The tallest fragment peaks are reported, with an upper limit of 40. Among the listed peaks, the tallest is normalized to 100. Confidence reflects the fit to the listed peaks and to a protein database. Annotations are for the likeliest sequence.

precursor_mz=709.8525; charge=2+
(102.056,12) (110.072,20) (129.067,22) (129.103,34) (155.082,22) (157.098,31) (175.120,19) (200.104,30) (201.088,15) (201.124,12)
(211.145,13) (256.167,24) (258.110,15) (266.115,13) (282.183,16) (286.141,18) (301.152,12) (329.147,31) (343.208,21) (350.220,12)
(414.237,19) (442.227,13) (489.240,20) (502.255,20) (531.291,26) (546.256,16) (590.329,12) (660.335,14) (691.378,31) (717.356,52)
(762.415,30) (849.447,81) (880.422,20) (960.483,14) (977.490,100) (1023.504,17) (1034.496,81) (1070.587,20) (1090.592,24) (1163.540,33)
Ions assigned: 175.12 y1, 343.21 y3, 531.29 y5, 660.34 y6, 717.36 y7, 880.42 y8, 489.24 y9 2+, 1034.50 y10, 1163.54 y11, 157.10 b2, 256.17 b3, 442.23 b5, 129.10 a2, 414.24 a5, 286.14 int GVE, 102.06 Imm-E
Possible identities: {"VGVEGPYGESTPAR": "almost certain, 99%"}
Molecular formula: C61H95N17O22
Matched intensity: 42%
Protein: Fre7p (FRE7, A0A1D8PTG2)
Protein positions: 213-226
Organism: Candida albicans
Neutral mass: 1417.690 Da
Likely interfering peptide: AGAELQSATSAAVSR, charge 2, m/z 709.87; its peaks: 129.07 b2, 200.10 b3, 329.15 b4, 590.33 y6, 691.38 y7, 762.42 y8, 849.45 y9, 1090.59 y11

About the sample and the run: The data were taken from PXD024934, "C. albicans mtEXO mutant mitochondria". The sample under study is from Candida albicans. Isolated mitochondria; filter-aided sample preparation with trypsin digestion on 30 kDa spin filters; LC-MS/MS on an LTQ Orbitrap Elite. The sample: material: isolated mitochondria; extract: FASP trypsin digest. The proteins had been digested by trypsin. Spectra were recorded on LTQ Orbitrap Elite using HCD fragmentation.